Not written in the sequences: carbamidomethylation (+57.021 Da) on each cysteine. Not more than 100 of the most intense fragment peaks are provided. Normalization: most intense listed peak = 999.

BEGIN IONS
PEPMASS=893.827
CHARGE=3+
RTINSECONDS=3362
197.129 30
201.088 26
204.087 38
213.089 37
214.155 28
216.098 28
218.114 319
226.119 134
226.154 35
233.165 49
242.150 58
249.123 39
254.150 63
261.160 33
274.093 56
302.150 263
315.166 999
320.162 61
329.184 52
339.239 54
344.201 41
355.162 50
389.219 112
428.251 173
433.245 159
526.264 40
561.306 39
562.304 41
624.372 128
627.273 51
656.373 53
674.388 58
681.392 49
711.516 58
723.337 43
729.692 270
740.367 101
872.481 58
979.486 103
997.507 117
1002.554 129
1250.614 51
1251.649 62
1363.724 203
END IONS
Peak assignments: 218.11 = y2 +AQ, 315.17 = y3 +P, 428.25 = y4 +L, 681.39 = y7 +PGV, 320.16 = b3 +ATF, 433.25 = b4 +L, 561.31 = b5 +Q, 674.39 = b6 +I, 1002.55 = b9 +SQI, 201.09 = y2-17, 302.15 = b3-18, 656.37 = b6-18, 214.16 = int(LQ-28), 216.10 = int(SQ), 226.12 = int(PQ), 233.17 = int(FL-28), 242.15 = int(LQ), 249.12 = int(TF), 254.15 = int(PGV), 261.16 = int(FL), 329.18 = int(QIS), 355.16 = int(PQE), 389.22 = int(FLQ), 627.27 = int(PQENSA)
Leading candidate: ATFLQISQIPQENSAIKEPGVLPAQ, 0.90
Modifications: none
Elemental formula: C120H195N31O38
Theoretical neutral mass: 2678.4279 Da
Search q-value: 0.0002
Order not shown by the fragments: A1-F3, S7-I9, P10-E18, P19-V21, A24-Q25

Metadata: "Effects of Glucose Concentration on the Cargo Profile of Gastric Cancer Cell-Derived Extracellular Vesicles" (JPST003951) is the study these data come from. The sample derives from Mus musculus. The peptides result from digestion with trypsin. Data were collected on Q Exactive.